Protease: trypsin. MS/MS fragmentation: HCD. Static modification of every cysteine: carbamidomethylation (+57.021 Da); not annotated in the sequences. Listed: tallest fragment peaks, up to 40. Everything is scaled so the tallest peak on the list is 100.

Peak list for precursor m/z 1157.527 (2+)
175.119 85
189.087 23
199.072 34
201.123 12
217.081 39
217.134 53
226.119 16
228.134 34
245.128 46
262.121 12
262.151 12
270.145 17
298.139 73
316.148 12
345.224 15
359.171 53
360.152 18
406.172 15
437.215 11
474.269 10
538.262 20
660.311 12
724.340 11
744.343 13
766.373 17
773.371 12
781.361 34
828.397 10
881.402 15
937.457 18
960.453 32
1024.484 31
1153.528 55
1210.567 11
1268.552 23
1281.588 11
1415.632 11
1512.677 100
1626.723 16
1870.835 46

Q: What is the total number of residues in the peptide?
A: 20 amino acid residues.

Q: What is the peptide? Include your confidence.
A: DTVQPFNPFDESGVGWTFDR [99%]

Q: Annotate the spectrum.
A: {"175.12": "y1", "189.09": "a2", "199.07": "b2-H2O", "201.12": "internal TV", "217.08": "b2", "217.13": "internal PF-CO", "226.12": "internal QP", "228.13": "internal VQ", "245.13": "internal PF", "262.12": "internal FN", "298.14": "b3-H2O", "316.15": "b3", "359.17": "internal PFN", "360.15": "internal PFD", "437.22": "y3", "538.26": "y4", "724.34": "y5", "781.36": "y6", "937.46": "y8", "1024.48": "y9", "1153.53": "y10", "1268.55": "y11", "1415.63": "y12", "1512.68": "y13", "1626.72": "y14", "1870.84": "y16"}

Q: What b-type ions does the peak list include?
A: b2 and b3.

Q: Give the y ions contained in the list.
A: y1, y3, y4, y5, y6, y8, y9, y10, y11, y12, y13, y14 and y16.

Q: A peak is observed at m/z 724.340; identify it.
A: The peak at m/z 724.340 comes from y5, that is, the last 5 residues (WTFDR), charge 1+.